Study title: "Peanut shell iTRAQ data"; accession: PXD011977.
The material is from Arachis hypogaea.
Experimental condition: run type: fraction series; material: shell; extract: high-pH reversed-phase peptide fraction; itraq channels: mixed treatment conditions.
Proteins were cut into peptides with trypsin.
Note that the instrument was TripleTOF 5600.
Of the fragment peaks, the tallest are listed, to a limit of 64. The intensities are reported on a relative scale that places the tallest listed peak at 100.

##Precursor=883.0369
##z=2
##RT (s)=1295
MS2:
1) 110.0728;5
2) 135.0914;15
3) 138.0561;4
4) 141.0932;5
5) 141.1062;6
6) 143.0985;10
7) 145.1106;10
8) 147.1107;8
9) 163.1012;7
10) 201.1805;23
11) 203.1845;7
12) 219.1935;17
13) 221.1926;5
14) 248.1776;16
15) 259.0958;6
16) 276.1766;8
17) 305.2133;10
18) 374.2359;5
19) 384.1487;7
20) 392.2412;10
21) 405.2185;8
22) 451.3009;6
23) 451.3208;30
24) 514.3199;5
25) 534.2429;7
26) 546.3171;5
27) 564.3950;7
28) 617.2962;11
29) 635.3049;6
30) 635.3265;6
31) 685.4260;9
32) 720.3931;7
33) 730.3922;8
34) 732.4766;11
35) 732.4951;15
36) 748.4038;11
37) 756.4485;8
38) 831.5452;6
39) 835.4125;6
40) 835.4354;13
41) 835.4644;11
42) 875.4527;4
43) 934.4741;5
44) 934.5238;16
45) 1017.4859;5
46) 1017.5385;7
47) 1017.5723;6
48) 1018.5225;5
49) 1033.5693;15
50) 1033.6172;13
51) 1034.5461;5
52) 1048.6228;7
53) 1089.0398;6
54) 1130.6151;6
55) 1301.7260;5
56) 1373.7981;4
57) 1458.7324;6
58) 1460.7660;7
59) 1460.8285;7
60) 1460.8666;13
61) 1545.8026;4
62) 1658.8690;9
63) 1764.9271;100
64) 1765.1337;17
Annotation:
451.3208	y1+
564.3950	y2+
732.4951	y4+
831.5452	y5+
1373.7981	y10+
392.2412	b1+
835.4354	b5+
934.5238	b6+
1033.5693	b7+
1130.6151	b8+
514.3199	y7-H2O++
Best hit: (+304.21)-SLSQDVVPALK(+304.21)
Match probability: 99%
Lower-ranked matches: none in contention
Theoretical neutral mass: 1764.0607 Da
Mass error: -0.8 ppm
Bond coverage: 7 of 10
Protein match: Lipoxygenase (Ahy_A09g046047, A0A445BNU6)
Location: 276-286
Protein's organism: Arachis hypogaea